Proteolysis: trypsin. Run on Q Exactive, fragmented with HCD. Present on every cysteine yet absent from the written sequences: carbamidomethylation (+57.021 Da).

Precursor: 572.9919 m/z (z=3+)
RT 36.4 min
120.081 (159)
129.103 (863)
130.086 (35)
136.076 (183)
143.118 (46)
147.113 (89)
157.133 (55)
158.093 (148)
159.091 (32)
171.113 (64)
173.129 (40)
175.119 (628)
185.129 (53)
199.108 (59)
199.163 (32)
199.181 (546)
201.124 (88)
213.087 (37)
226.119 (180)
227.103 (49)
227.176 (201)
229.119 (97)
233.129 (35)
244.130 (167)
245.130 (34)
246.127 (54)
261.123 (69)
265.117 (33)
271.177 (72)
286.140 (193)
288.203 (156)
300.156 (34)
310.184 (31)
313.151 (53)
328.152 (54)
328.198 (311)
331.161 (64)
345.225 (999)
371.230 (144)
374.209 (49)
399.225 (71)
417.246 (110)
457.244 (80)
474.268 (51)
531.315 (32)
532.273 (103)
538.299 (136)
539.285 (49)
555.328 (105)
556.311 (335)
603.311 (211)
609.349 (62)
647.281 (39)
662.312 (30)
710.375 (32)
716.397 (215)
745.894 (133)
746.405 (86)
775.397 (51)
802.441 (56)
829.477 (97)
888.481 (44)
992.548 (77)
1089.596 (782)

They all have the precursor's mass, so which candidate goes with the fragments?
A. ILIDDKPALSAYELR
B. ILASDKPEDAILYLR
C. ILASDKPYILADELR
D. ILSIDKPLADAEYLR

C, i.e. ILASDKPYILADELR. b and y ions that find a matching peak: 6 for A, 9 for B, 15 for C and 5 for D.

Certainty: 0.99
Peak annotations:
| m/z | ion |
|---|---|
| 1089.60 | y9 |
| 175.12 | y1 |
| 199.18 | a2 |
| 716.40 | y6 |
| 603.31 | y5 |
| 227.18 | b2 |
| 136.08 | imm. Y |
| 244.13 | internal DK |
| 288.20 | y2 |
| 158.09 | y1-NH3 |
| 745.89 | y13++ |
| 417.25 | y3 |
| 532.27 | y4 |
| 829.48 | y7 |
| 992.55 | y8 |
| 271.18 | y2-NH3 |
| 261.12 | internal PY |
| 331.16 | internal SDK |
| 609.35 | y10++ |
| 802.44 | y14++ |
| 157.13 | internal LA-CO |
| 185.13 | internal LA |
| 313.15 | internal SDK-H2O |
| 374.21 | internal PYI |
| 888.48 | b8 |
| 233.13 | internal PY-CO |
| 300.16 | internal LAD |
| 710.38 | y12++ |